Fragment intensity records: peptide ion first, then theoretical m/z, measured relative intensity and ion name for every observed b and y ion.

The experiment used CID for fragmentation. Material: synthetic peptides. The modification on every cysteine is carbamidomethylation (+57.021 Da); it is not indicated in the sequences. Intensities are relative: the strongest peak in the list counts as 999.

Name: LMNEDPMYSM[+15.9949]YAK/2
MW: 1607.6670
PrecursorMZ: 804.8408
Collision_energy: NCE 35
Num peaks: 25
245.132 10 b2
359.175 130 b3
381.213 20 y3
455.196 20 y7++
488.217 60 b4
503.722 10 y8++
528.249 30 y4
561.236 20 y9++
603.244 330 b5
615.281 200 y5
682.779 130 y11++
700.297 10 b6
748.299 70 y12++
778.344 110 y6
831.338 50 b7
909.384 30 y7
994.401 110 b8
1006.437 999 y8
1081.433 20 b9
1121.464 380 y9
1228.468 20 b10
1250.507 80 y10
1364.550 160 y11
1391.532 20 b11
1462.569 30 b12

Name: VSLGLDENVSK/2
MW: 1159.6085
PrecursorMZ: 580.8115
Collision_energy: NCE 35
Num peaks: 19
187.108 40 b2
234.145 100 y2
300.192 10 b3
333.213 20 y3
357.213 60 b4
447.256 70 y4
470.297 140 b5
487.761 999 y9++
531.277 140 y10++
576.299 20 y5
691.326 579 y6
714.367 20 b7
804.410 230 y7
828.410 20 b8
861.431 709 y8
927.478 110 b9
974.515 310 y9
1014.510 40 b10
1061.547 90 y10

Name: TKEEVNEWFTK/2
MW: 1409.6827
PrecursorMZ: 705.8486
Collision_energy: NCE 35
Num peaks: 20
230.150 150 b2
248.160 60 y2
359.193 140 b3
395.229 120 y3
415.698 20 b7++
488.235 70 b4
581.308 280 y4
582.272 80 b9++
587.304 120 b5
632.796 20 b10++
655.325 130 y10++
710.351 20 y5
824.394 460 y6
830.389 120 b7
923.462 330 y7
1016.468 90 b8
1052.505 440 y8
1163.537 220 b9
1181.547 999 y9
1264.584 80 b10

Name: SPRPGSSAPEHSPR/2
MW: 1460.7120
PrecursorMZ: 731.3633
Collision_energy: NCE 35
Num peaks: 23
272.172 90 y2
341.193 150 b3
359.204 20 y3
440.717 20 y8++
495.267 20 b5
496.263 659 y4
552.265 110 b11++
561.270 110 y11++
582.299 50 b6
595.781 30 b12++
639.321 509 y12++
644.307 50 b13++
669.331 50 b7
722.358 999 y6
740.369 80 b8
793.395 60 y7
880.427 60 y8
966.464 909 b10
967.459 270 y9
1103.523 210 b11
1121.533 699 y11
1190.555 180 b12
1287.608 30 b13

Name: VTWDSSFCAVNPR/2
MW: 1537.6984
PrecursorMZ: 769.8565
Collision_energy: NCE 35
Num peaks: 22
272.172 460 y2
386.215 999 y3
387.203 110 b3
485.283 220 y4
502.230 110 b4
556.320 250 y5
589.262 50 b5
669.798 430 y11++
676.294 50 b6
716.351 440 y6
720.322 40 y12++
823.362 90 b7
863.419 320 y7
950.451 240 y8
983.393 100 b8
1037.483 320 y9
1054.430 140 b9
1152.510 190 y10
1153.498 779 b10
1267.541 659 b11
1338.590 60 y11
1364.594 20 b12

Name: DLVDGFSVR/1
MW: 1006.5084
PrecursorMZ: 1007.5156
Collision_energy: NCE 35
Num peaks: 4
565.309 999 y5
680.336 20 y6
779.405 20 y7
892.489 709 y8

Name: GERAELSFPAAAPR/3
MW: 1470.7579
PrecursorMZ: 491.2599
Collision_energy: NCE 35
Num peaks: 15
272.172 20 y2
291.672 999 y6++
343.209 70 y3
365.206 120 y7++
372.188 10 b7++
414.246 160 y4
445.722 450 b8++
485.283 170 y5
529.767 80 b10++
565.285 80 b11++
582.336 420 y6
600.804 10 b12++
656.336 20 b6
743.368 60 b7
890.437 370 b8

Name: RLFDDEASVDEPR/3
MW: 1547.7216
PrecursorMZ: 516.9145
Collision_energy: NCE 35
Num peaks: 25
175.119 81 y1
258.624 13 y4++
272.172 999 y2
308.158 189 y5++
351.674 310 y6++
387.193 149 y7++
388.682 81 b6++
401.214 648 y3
417.261 13 b3
424.201 364 b7++
451.714 27 y8++
467.717 472 b8++
509.228 729 y9++
516.241 40 y4
517.251 13 b9++
532.288 27 b4
574.765 230 b10++
615.310 297 y5
639.286 203 b11++
647.315 54 b5
702.342 297 y6
773.379 54 y7
776.357 203 b6
847.394 257 b7
934.427 149 b8

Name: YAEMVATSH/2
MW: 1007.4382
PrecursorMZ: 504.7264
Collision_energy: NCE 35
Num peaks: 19
156.077 60 y1
208.100 30 y4++
235.108 430 b2
243.109 80 y2
257.635 10 y5++
344.156 240 y3
364.150 330 b3
387.676 60 y7++
415.194 759 y4
423.195 20 y8++
495.191 360 b4
514.262 400 y5
594.259 380 b5
645.302 609 y6
665.296 140 b6
766.344 30 b7
774.345 999 y7
845.382 120 y8
853.376 40 b8

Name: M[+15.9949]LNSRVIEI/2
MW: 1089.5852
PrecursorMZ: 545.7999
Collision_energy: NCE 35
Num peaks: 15
261.145 200 y2
359.189 50 b6++
374.229 70 y3
375.170 30 b3
415.740 120 y7++
462.202 30 b4
472.282 190 y8++
473.297 20 y4
480.253 909 b8++
618.303 30 b5
629.398 20 y5
716.430 50 y6
717.371 190 b6
830.473 999 y7
959.498 150 b8